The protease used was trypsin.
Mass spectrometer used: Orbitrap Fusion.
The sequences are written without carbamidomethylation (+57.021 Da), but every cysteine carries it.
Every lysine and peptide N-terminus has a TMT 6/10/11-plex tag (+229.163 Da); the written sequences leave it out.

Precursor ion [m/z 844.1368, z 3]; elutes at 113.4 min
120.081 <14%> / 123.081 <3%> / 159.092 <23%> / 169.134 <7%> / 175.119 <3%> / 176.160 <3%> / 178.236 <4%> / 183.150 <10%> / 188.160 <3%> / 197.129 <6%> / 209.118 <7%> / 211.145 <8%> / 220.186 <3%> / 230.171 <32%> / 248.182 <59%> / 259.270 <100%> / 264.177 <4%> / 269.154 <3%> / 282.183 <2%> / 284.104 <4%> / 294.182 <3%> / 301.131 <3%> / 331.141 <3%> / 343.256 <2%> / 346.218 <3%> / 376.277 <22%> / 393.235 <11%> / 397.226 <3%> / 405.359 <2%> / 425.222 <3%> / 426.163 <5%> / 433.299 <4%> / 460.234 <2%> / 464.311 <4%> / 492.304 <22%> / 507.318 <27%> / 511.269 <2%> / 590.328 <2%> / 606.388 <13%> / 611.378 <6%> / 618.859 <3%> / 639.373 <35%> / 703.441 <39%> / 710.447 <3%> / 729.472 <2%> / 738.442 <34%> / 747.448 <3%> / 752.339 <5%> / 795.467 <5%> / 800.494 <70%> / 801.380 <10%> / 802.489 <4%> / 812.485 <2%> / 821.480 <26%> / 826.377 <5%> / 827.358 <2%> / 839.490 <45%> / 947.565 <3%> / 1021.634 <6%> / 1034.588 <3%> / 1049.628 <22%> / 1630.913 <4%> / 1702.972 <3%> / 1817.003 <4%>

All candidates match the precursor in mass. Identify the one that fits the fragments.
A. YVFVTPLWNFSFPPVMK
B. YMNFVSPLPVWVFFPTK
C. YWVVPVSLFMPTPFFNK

A, which is YVFVTPLWNFSFPPVMK.

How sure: 0.99
Identified fragments:
376.277 → y(1)
507.318 → y(2)
606.388 → y(3)
703.441 → y(4)
800.494 → y(5)
947.565 → y(6)
1034.588 → y(7)
393.235 → b(1)
492.304 → b(2)
639.373 → b(3)
738.442 → b(4)
839.490 → b(5)
1049.628 → b(7)
821.480 → b(5)-H2O
464.311 → a(2)
611.378 → a(3)
710.447 → a(4)
1021.634 → a(7)
169.134 → int(PV-CO)
183.150 → int(PL-CO)
197.129 → int(PV)
211.145 → int(PL)
294.182 → int(PPV)
301.131 → int(WN)
397.226 → int(PLW)
425.222 → int(PPVM)
511.269 → int(PLWN)
120.081 → immonium F
159.092 → immonium W
230.171 → intact tag